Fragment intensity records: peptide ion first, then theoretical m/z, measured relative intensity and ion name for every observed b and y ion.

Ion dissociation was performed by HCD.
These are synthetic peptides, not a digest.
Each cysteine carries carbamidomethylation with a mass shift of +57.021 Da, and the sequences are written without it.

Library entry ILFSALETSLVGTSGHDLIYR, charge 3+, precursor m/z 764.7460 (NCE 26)
BEGIN PEAKS
175.119=50 <y1>
227.175=610 <b2>
338.182=50 <y2>
374.244=90 <b3>
408.722=10 <y6++>
451.266=30 <y3>
461.276=40 <b4>
531.272=20 <y9++>
532.313=60 <b5>
559.783=60 <y10++>
564.350=50 <y4>
609.317=100 <y11++>
645.397=30 <b6>
665.859=70 <y12++>
679.377=30 <y5>
709.375=100 <y13++>
759.899=220 <y14++>
816.436=50 <y6>
824.420=390 <y15++>
873.458=80 <y7>
875.487=10 <b8>
880.963=450 <y16++>
916.481=320 <y17++>
959.997=520 <y18++>
960.490=520 <y8>
1033.531=1000 <y19++>
1061.537=70 <y9>
1090.073=100 <y20++>
1118.559=400 <y10>
1217.627=160 <y11>
1330.711=40 <y12>
1417.743=50 <y13>
1419.773=20 <b14>
1518.791=30 <y14>
1647.834=20 <y15>
END PEAKS

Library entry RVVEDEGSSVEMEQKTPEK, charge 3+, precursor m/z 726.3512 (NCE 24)
BEGIN PEAKS
373.208=1000 <y3>
902.923=1000 <b16++>
1119.535=1000 <y9>
1187.554=1000 <b11>
END PEAKS

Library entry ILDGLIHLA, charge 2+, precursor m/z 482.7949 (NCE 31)
BEGIN PEAKS
203.139=40 <y2>
227.175=320 <b2>
340.198=1000 <y3>
342.202=60 <b3>
399.224=150 <b4>
453.282=170 <y4>
623.388=260 <y6>
738.414=740 <y7>
762.451=210 <b7>
851.499=400 <y8>
END PEAKS

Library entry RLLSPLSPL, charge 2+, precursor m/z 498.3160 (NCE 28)
BEGIN PEAKS
229.155=1000 <y2>
270.192=20 <b2>
284.184=20 <b5++>
316.187=110 <y3>
383.277=10 <b3>
384.242=20 <b7++>
470.309=50 <b4>
680.445=150 <b6>
767.477=610 <b7>
END PEAKS

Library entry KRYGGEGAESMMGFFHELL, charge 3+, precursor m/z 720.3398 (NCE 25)
BEGIN PEAKS
132.102=293 <y1>
245.186=173 <y2>
346.180=53 <b6++>
374.690=40 <b7++>
410.209=227 <b8++>
474.730=587 <b9++>
497.247=93 <y8++>
511.287=147 <y4>
518.246=507 <b10++>
562.767=67 <y9++>
583.767=854 <b11++>
649.287=1000 <b12++>
658.356=173 <y5>
677.798=253 <b13++>
691.352=80 <b6>
751.332=200 <b14++>
805.424=147 <y6>
819.411=147 <b8>
824.866=160 <b15++>
862.446=800 <y7>
893.395=160 <b16++>
948.453=147 <b9>
957.917=347 <b17++>
993.486=600 <y8>
1014.459=307 <b18++>
1124.527=133 <y9>
1166.526=80 <b11>
1211.559=133 <y10>
END PEAKS

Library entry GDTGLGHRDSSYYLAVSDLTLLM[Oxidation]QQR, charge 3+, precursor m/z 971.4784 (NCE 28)
BEGIN PEAKS
175.119=90 <y1>
274.103=10 <b3>
303.178=50 <y2>
346.181=10 <y5++>
431.236=110 <y3>
444.209=20 <b5>
542.244=50 <b11++>
578.271=220 <y4>
623.776=330 <b12++>
638.289=20 <b7>
705.308=810 <b13++>
761.850=800 <b14++>
794.390=20 <b8>
797.368=1000 <b15++>
804.440=230 <y6>
846.902=260 <b16++>
890.418=100 <b17++>
905.487=350 <y7>
909.417=40 <b9>
947.932=250 <b18++>
996.449=30 <b10>
1004.474=90 <b19++>
1018.571=140 <y8>
1054.998=70 <b20++>
1083.481=30 <b11>
1111.540=30 <b21++>
1133.598=180 <y9>
1168.082=30 <b22++>
1206.602=10 <y20++>
1220.630=430 <y10>
1246.545=80 <b12>
1319.699=150 <y11>
1390.736=110 <y12>
1409.608=100 <b13>
1503.820=20 <y13>
1522.692=50 <b14>
1593.729=70 <b15>
1692.798=30 <b16>
END PEAKS

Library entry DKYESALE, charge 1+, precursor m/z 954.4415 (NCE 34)
BEGIN PEAKS
148.060=90 <y1>
244.129=940 <b2>
261.145=400 <y2>
332.182=40 <y3>
407.193=1000 <b3>
419.214=70 <y4>
536.235=940 <b4>
548.256=50 <y5>
623.267=330 <b5>
694.304=790 <b6>
807.388=510 <b7>
839.415=160 <y7>
END PEAKS

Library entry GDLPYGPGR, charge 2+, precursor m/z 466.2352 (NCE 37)
BEGIN PEAKS
173.056=70 <b2>
175.119=110 <y1>
286.140=30 <b3>
323.669=300 <y6++>
329.193=120 <y3>
386.215=760 <y4>
549.278=790 <y5>
646.331=1000 <y6>
759.415=20 <y7>
END PEAKS

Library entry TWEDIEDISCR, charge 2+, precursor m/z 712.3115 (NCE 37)
BEGIN PEAKS
175.119=320 <y1>
288.134=810 <b2>
335.150=100 <y2>
417.177=60 <b3>
422.182=320 <y3>
532.204=90 <b4>
535.266=1000 <y4>
650.293=420 <y5>
779.335=550 <y6>
892.419=530 <y7>
1007.446=550 <y8>
1136.489=760 <y9>
1322.568=10 <y10>
END PEAKS